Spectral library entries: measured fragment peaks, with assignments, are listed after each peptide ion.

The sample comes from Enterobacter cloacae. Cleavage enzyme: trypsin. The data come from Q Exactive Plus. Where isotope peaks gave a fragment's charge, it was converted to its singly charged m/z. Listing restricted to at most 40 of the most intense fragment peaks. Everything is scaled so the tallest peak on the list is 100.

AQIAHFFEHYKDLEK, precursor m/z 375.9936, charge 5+
(130.09, 26) = y1-17,
(136.08, 28) = immonium Y,
(147.11, 29) = y1,
(156.08, 47),
(166.06, 23),
(175.12, 38),
(197.13, 36),
(201.10, 10),
(201.12, 11),
(207.11, 11),
(209.10, 29),
(210.12, 10),
(224.07, 12),
(233.14, 23),
(244.17, 11),
(258.15, 15) = y2-18,
(261.13, 73),
(276.16, 14) = y2,
(279.15, 26),
(288.20, 27),
(289.01, 9),
(323.02, 10),
(358.07, 100),
(387.27, 20),
(389.24, 12) = y3,
(433.22, 11),
(446.27, 13),
(466.75, 13) = y7^2,
(470.31, 9),
(504.27, 9) = y4,
(571.36, 24),
(632.36, 10) = y5,
(638.28, 15),
(678.34, 19) = y10^2,
(795.43, 10) = y6,
(907.50, 16),
(1208.60, 21) = y9,
(1493.73, 51),
(1563.76, 48) = y12,
(1787.88, 20) = y14-17
Assignment confidence: confident, 99%

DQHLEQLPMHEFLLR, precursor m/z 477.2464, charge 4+
(136.08, 8),
(153.10, 8),
(175.12, 13) = y1,
(197.13, 7),
(201.11, 10),
(215.14, 85) = internal-LE-28,
(233.17, 12) = internal-FL-28,
(235.11, 87),
(243.13, 19) = internal-LE,
(249.10, 4),
(253.09, 4),
(259.09, 4),
(261.16, 7) = internal-FL,
(263.10, 100),
(288.20, 6) = y2,
(289.16, 4),
(290.16, 9),
(354.17, 5),
(366.16, 5) = internal-PMH,
(372.18, 14),
(376.19, 9),
(381.15, 15) = b3,
(389.23, 11),
(399.20, 20),
(494.24, 9) = b4,
(498.27, 13),
(548.36, 20) = y4,
(605.27, 4) = b5-18,
(611.35, 8),
(623.28, 18) = b5,
(640.31, 5),
(677.40, 38) = y5,
(692.42, 5),
(698.39, 43),
(751.34, 22) = b6,
(797.45, 21),
(814.46, 100) = y6,
(944.52, 9),
(945.51, 32) = y7,
(1042.56, 66) = y8
Assignment confidence: confident, 99%